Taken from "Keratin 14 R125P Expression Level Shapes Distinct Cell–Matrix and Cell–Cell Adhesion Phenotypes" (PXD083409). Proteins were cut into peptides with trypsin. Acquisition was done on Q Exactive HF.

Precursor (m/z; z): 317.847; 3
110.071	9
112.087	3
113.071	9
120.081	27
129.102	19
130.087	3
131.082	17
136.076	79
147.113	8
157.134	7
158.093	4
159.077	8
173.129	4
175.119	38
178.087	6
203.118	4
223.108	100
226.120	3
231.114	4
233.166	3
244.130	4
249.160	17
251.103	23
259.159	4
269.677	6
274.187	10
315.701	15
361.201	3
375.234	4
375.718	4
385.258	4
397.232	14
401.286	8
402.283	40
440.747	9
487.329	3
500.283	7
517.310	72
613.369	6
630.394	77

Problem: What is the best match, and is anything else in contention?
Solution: ASYLDKVR
Assignment confidence: firm, 99%

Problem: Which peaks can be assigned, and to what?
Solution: imm. R-NH3 at 112.087 | a2 at 131.082 | imm. Y at 136.076 | y1-NH3 at 158.093 | b2 at 159.077 | y1 at 175.119 | int(SY-CO) at 223.108 | int(DK) at 244.130 | int(SY) at 251.103 | y4++ at 259.159 | y2 at 274.187 | y5++ at 315.701 | y3-NH3 at 385.258 | y6++ at 397.232 | y3 at 402.283 | y7++ at 440.747 | y4-NH3 at 500.283 | y4 at 517.310 | y5-NH3 at 613.369 | y5 at 630.394

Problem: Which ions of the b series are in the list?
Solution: b2.

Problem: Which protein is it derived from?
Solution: Keratin, type I cytoskeletal 14 (KRT14, P02533), residues 127 to 134; it is shared, with other genes numbering 6.

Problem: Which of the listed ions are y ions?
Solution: y1, y2, y3, y4, y5, y6 and y7.